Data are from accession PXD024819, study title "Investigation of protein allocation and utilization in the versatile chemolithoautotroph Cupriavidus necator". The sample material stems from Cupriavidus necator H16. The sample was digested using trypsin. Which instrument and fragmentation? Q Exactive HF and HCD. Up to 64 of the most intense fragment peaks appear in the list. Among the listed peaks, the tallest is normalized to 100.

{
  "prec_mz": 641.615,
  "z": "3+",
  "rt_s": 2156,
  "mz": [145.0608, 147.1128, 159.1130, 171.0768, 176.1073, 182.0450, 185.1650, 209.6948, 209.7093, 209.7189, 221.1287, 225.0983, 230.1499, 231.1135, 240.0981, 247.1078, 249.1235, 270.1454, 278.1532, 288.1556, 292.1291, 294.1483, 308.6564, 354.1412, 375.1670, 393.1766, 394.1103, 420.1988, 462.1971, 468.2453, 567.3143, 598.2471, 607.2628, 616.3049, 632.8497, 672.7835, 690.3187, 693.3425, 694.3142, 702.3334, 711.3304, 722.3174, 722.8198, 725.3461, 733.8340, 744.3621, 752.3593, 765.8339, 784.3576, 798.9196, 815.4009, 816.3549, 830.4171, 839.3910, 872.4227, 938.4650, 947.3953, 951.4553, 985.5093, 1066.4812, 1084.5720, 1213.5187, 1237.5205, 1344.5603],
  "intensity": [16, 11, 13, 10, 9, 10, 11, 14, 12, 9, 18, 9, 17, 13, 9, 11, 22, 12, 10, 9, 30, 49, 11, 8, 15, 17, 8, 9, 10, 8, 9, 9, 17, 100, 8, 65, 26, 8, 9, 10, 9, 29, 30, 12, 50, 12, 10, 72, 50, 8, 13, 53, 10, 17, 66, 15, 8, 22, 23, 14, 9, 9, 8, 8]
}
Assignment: SGFTSVMM(+15.99)DGSLREDM(+15.99)K
Reliability: near certain, 99%
Alternative assignments: none in contention
Modified residues: oxidation on M8 and oxidation on M16; Molecular formula: C77H127N21O30S3; Calculated monoisotopic mass: 1921.8220 Da; Matched intensity: 53%; Neutral mass: 1921.823 Da
Peaks accounted for:
y1 +K: 147.1128
y2 +M(+15.99): 294.1483
y5 +RED: 694.3142
y8 +GSL: 951.4553
y9 +D: 1066.4812
y10 +M(+15.99): 1213.5187
y10(2+): 607.2628
y11 +M: 1344.5603
y11(2+): 672.7835
y12(2+) +V: 722.3174
y13(2+) +S: 765.8339
y14(2+) +T: 816.3549
b2 +SG: 145.0608
b3 +F: 292.1291
b4 +T: 393.1766
y2-64: 230.1499
y12-64(2+): 690.3187
y13-64(2+): 733.8340
y14-64(2+): 784.3576
b4-18: 375.1670
b5-18: 462.1971
internal TSV-18: 270.1454
internal TSV: 288.1556
internal MM(+15.99)D: 394.1103
y12(2+) M+1: 722.8198